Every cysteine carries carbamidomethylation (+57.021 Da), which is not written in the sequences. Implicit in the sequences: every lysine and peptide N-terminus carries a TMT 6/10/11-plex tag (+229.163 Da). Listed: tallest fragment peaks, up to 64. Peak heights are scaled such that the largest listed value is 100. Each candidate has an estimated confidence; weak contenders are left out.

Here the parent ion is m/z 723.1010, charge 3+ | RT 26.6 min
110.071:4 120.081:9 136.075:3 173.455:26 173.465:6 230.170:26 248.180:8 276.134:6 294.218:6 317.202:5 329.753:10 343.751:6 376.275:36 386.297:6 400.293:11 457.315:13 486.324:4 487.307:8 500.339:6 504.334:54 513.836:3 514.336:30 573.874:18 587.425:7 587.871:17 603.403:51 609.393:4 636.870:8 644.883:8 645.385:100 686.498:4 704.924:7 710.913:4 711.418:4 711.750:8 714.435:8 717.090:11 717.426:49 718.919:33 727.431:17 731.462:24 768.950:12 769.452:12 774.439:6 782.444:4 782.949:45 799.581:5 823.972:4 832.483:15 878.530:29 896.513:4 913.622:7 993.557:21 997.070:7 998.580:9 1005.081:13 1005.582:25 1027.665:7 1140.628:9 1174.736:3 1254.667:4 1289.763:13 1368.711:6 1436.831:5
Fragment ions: 376.28 [y1] | 504.33 [y2] | 603.40 [y3] | 731.46 [y4] | 878.53 [y5] | 993.56 [y6] | 1140.63 [y7] | 1254.67 [y8] | 1368.71 [y9] | 587.43 [b1] | 294.22 [b1^2] | 686.50 [b2] | 343.75 [b2^2] | 799.58 [b3] | 400.29 [b3^2] | 913.62 [b4] | 457.32 [b4^2] | 1027.67 [b5] | 514.34 [b5^2] | 1174.74 [b6] | 587.87 [b6^2] | 1289.76 [b7] | 645.39 [b7^2] | 1436.83 [b8] | 718.92 [b8^2] | 782.95 [b9^2] | 832.48 [b10^2] | 896.51 [b11^2] | 486.32 [y2-H2O] | 487.31 [y2-NH3] | 714.44 [y4-NH3] | 636.87 [b7-NH3^2] | 774.44 [b9-NH3^2] | 823.97 [b10-NH3^2] | 717.09 [precursor-H2O^3] | 717.43 [precursor-NH3^3] | 276.13 [internal FQ] | 120.08 [Imm-F] | 230.17 [tag ion]
Peptide matches:
* KVLNNFDFQVQK	secure, 99%
Modifications: only the fixed ones | Chemical formula: C92[13C]12H166N21[15N]3O25 | Precursor mass error: +1.9 ppm | Matched intensity: 75% | Backbone bonds with an ion: 11 of 11 | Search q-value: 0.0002 | Source protein: Cilia- and flagella-associated protein 57 (CFAP57, Q96MR6) | Position in protein: 98-109 | Species: Homo sapiens | Precursor neutral mass: 2166.281 Da | Order not shown by the fragments: none

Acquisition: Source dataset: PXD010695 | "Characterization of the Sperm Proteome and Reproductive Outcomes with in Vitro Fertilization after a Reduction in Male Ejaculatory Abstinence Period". Material from Homo sapiens was analysed. The sample: material: sperm from semen; clinical group: normal. Digest: trypsin. Mass spectrometer Orbitrap Fusion, fragmentation HCD.